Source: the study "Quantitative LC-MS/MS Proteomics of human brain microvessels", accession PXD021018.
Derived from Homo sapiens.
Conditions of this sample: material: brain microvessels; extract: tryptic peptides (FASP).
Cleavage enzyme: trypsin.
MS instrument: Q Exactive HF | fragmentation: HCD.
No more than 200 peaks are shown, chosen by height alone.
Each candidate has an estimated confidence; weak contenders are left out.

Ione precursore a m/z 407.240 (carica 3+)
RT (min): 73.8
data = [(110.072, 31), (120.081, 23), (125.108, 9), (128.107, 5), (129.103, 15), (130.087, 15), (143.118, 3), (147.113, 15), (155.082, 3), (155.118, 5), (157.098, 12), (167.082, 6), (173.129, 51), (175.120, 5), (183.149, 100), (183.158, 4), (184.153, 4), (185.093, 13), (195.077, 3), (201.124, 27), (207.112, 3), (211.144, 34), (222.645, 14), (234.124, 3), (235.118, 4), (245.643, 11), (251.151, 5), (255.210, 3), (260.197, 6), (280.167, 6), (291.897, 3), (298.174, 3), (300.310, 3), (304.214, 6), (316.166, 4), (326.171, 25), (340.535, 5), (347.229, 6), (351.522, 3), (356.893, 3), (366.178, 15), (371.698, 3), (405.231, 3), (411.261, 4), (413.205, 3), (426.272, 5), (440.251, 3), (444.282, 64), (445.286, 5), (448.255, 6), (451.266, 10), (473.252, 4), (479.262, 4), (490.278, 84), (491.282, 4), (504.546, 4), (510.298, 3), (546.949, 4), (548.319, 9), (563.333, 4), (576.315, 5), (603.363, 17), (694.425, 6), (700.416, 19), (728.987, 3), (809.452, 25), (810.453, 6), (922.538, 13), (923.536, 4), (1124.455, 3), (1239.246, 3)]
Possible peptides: {"LSPLDLHPSLK": 0.99}
Modifications: none
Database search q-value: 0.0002
From protein: Utrophin (UTRN, P46939)
Precursor neutral mass: 1218.698 Da
Peptide ends: one end was not made by the enzyme
Residues the ladder does not order: L1-S2, L6-H7
Ion assignments: 147.113 = y1 | 260.197 = y2 | 347.229 = y3 | 444.282 = y4 | 222.645 = y4 2+ | 694.425 = y6 | 809.452 = y7 | 405.231 = y7 2+ | 922.538 = y8 | 510.298 = y9 2+ | 340.535 = y9 3+ | 201.124 = b2 | 298.174 = b3 | 411.261 = b4 | 129.103 = y1-H2O | 130.087 = y1-NH3 | 426.272 = y4-H2O | 563.333 = y5-H2O | 280.167 = b3-H2O | 173.129 = a2 | 326.171 = internal PLD | 366.178 = internal DLH | 413.205 = internal SPLD | 479.262 = internal LDLH | 576.315 = internal PLDLH | 110.072 = H immonium | 445.286 = y4 isotope | 810.453 = y7 isotope | 923.536 = y8 isotope